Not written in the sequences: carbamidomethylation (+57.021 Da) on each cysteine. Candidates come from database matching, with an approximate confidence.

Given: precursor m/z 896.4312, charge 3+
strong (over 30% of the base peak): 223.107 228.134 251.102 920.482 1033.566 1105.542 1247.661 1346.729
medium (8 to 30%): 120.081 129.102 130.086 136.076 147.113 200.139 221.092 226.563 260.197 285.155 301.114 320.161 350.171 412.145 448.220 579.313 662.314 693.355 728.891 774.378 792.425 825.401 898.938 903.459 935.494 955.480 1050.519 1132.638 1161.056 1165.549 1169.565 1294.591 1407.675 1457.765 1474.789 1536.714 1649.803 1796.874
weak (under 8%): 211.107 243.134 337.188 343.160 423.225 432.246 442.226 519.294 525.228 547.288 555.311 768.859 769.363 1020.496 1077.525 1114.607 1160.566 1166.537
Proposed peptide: SYVQGNELFLEIEDDGRGLEFEK - confident, 99%
Mods: none | Molecular formula: C119H179N29O42 | Mass error: -1.7 ppm | Matched intensity: 56% | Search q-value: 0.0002 | From protein: histidine kinase (Ferpe_1328, H9UD12) | Taxon: Fervidobacterium pennivorans
Peak identities:
147.113  y1
423.225  y3
935.494  y8
1050.519  y9
1165.549  y10
1294.591  y11
1407.675  y12
1536.714  y13
768.859  y13++
1649.803  y14
825.401  y14++
1796.874  y15
898.938  y15++
955.480  y16++
1105.542  y19++
1169.565  y20++
251.102  b2
350.171  b3
129.102  y1-H2O
130.086  y1-NH3
1160.566  y20-H2O++
1161.056  y20-NH3++
223.107  a2
200.139  int. VQ-CO
228.134  int. VQ
243.134  int. EL
285.155  int. VQG
301.114  int. GNE
448.220  int. YVQG
120.081  imm(F)
136.076  imm(Y)
769.363  y13++ 13C

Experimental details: The specimen is from Fervidobacterium pennivorans DSM 9078. Recorded for this sample: strain: DSM 9078; genome: CP003260. The digest was prepared with trypsin. Which instrument? Orbitrap Exploris 480.